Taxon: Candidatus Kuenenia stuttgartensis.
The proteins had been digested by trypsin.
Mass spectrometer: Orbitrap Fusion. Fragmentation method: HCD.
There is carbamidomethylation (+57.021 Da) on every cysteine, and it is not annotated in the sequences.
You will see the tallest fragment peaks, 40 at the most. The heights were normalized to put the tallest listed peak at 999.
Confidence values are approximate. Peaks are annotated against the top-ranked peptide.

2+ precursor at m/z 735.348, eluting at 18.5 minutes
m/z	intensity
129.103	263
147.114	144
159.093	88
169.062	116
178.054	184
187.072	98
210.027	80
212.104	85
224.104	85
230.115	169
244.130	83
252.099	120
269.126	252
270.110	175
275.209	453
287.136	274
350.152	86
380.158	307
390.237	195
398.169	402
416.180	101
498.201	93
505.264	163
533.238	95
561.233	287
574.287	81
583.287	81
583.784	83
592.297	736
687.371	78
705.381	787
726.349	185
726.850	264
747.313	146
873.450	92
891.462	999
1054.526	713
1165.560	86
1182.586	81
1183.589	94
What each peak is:
129.10  y1-H2O
147.11  y1
159.09  imm. W
169.06  b2-H2O
187.07  b2
212.10  internal TQ-H2O
230.12  internal TQ
244.13  internal DK
269.13  internal GTQ-H2O
270.11  b3-H2O
275.21  y2
287.14  internal GTQ
350.15  internal YW
390.24  y3
398.17  b4-H2O
416.18  b4
505.26  y4
561.23  b5-H2O
574.29  y5-H2O
583.29  y9-NH3++
583.78  y9-NH3++ iso1
592.30  y5
687.37  y6-H2O
705.38  y6
726.35  p-H2O++
726.85  p-H2O++ iso1
747.31  b6-H2O
873.45  y7-H2O
891.46  y7
1054.53  y8
1165.56  y9-NH3
1182.59  y9
1183.59  y9 iso1
Match: EGTQYWLSDDKK
Assignment confidence: 0.99
Theoretical neutral mass: 1468.6834 Da | Explained intensity: 89% | Bond coverage: 10 of 11